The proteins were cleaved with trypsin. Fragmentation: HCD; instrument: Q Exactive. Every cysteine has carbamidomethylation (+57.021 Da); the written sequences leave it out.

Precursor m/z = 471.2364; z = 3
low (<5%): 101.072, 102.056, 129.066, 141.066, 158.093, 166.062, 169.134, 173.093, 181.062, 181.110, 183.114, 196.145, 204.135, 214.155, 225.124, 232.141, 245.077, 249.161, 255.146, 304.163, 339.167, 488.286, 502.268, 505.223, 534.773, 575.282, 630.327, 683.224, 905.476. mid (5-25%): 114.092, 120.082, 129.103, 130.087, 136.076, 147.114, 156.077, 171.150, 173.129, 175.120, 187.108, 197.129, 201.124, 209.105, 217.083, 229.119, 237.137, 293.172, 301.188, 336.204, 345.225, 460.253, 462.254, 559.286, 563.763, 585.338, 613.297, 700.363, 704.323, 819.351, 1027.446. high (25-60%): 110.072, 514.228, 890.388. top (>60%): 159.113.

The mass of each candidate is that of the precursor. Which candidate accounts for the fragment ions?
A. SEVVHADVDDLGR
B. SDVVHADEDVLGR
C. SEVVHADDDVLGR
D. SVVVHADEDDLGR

D

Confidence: confident, 99%
Peak identities: 175.12 (y1); 232.14 (y2); 345.23 (y3); 460.25 (y4); 575.28 (y5); 704.32 (y6); 819.35 (y7); 890.39 (y8); 1027.45 (y9); 514.23 (y9++); 563.76 (y10++); 613.30 (y11++); 187.11 (b2); 158.09 (y1-NH3); 505.22 (y9-H2O++); 159.11 (a2); 181.11 (internal HA-CO); 201.12 (internal DL-CO); 209.11 (internal HA); 217.08 (internal DE-CO); 229.12 (internal DL); 237.14 (internal VH); 245.08 (internal DE); 336.20 (internal VVH); 102.06 (imm(E)); 110.07 (imm(H))